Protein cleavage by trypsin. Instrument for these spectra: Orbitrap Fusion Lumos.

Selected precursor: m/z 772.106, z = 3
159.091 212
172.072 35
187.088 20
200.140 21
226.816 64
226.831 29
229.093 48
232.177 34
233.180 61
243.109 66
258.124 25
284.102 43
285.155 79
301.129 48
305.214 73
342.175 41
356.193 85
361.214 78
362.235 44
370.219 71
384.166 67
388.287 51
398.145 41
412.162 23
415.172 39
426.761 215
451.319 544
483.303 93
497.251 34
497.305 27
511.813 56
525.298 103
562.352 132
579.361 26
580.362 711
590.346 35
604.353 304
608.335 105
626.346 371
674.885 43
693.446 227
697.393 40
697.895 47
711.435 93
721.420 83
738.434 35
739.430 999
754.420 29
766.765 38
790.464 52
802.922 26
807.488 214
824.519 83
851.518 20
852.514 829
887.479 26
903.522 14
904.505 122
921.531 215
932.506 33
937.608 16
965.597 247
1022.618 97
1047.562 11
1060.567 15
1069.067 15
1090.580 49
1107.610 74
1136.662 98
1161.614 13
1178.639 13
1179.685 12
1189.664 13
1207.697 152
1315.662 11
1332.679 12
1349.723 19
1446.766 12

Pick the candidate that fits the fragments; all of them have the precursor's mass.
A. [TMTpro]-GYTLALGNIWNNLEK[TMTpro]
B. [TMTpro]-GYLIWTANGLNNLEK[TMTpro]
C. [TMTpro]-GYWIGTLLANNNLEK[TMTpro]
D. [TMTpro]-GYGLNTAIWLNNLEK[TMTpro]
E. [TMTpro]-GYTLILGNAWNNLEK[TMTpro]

[TMTpro]-GYTLILGNAWNNLEK[TMTpro] (E).

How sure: 0.99
Peak identities:
  739.43 b4
  852.51 b5
  580.36 y2
  451.32 y1
  626.35 b3
  965.60 b6
  693.45 y3
  921.53 y5
  807.49 y4
  159.09 imm. W
  1207.70 b9
  562.35 y2-H2O
  904.51 y5-NH3
  608.34 b3-H2O
  525.30 b2
  1136.66 b8
  1022.62 b7
  711.44 a4
  356.19 internal LGNA
  824.52 a5
  721.42 b4-H2O
  285.16 internal LGN
  1107.61 y6
  305.21 intact tag
  243.11 internal GNA
  790.46 y4-NH3
  1090.58 y6-NH3
  229.09 internal NN
  301.13 internal WN
  362.24 b1
  342.18 internal NNL
  415.17 internal WNN
  172.07 internal GN
  497.31 a2
  258.12 internal AW
  1349.72 y9
  937.61 a6
  903.52 y5-H2O
  1178.64 y7
  1161.61 y7-NH3
  1332.68 y9-NH3